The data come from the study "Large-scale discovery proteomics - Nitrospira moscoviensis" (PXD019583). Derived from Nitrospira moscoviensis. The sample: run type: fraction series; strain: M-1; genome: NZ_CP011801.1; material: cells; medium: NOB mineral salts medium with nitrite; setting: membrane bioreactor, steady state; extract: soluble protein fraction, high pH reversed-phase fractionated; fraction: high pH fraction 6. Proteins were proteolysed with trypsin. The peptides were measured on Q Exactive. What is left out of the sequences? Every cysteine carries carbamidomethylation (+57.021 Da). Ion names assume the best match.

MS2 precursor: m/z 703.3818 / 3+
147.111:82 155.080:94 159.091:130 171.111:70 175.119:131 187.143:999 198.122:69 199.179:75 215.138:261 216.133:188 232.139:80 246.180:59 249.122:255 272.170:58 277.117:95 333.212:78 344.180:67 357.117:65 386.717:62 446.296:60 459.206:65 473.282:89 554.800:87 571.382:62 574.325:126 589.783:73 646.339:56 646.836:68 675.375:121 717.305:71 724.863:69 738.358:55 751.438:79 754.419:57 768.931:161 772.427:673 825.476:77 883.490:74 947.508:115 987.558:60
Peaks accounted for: y1 +K 147.111, y2 +V 246.180, y3 +S 333.212, y4 +L 446.296, y7 +PAH 751.438, y14++ 768.931, y15++ +L 825.476, y17++ +ED 947.508, b2 +TL 215.138, b3 +E 344.180, b4 +D 459.206, a2 187.143, LG internal 171.111, FT internal 249.122
Assignment: TLEDLGFTRPVQPAHLSVK
Confidence: 0.99
Not ruled out: none
Theoretical neutral mass: 2107.1426 Da; Explained intensity: 47%; Bond coverage: 9 of 18; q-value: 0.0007; Protein match: Carbamoyl phosphate synthase large chain (carB, A0A0K2GFT3); Position in protein: 883-901; Organism: Nitrospira moscoviensis; Stretches of unproven order: T1-L2, G6-Q12, P13-H15